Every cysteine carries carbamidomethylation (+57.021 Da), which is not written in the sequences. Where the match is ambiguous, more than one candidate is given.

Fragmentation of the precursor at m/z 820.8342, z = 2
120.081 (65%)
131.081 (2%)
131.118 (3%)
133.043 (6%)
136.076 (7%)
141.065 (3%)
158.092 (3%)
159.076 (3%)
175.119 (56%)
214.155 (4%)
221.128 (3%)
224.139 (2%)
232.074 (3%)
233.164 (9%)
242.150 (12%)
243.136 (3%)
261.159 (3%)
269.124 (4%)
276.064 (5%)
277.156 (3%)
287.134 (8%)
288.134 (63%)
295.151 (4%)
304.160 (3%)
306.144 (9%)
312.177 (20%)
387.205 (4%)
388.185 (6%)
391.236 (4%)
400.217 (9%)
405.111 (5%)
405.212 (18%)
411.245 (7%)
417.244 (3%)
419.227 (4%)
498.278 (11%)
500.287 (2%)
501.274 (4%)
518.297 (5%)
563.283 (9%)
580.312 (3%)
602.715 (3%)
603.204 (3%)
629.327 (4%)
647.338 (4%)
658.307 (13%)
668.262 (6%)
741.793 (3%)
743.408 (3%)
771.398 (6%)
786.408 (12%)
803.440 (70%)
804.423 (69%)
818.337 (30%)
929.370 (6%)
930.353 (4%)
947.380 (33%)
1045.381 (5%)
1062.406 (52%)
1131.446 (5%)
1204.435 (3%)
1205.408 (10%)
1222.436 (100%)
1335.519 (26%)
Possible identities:
* GTFLCDECCSVHR	0.50
* GTFICDECCSVHR	0.50
Mass alone cannot separate the I and L versions.
Measured neutral mass: 1639.654 Da
Fragment assignments (top candidate):
ion	m/z
y9	1222.44
Imm-F	120.08
b3-H2O	288.13
y1	175.12
y8	1062.41
y7	947.38
y6	818.34
y10	1335.52
y2	312.18
y5	658.31
y4	498.28
y9-NH3	1205.41
b3	306.14
int. FL-CO	233.16
y3	411.25
y7-H2O	929.37
y10^2	668.26
Imm-C(cam)	133.04
int. CD	276.06
y8-NH3	1045.38
a4	391.24
b4	419.23
y7-NH3	930.35
y2-NH3	295.15
y1-NH3	158.09
y11^2	741.79
y9-H2O	1204.44
y9-H2O^2	602.72
int. FL	261.16
y9-NH3^2	603.20
b2	159.08
b2-H2O	141.07
a2	131.08

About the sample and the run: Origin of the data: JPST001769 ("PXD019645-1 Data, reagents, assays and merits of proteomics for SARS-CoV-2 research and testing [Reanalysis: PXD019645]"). The peptides result from digestion with trypsin. Acquisition instrument: Orbitrap Fusion Lumos.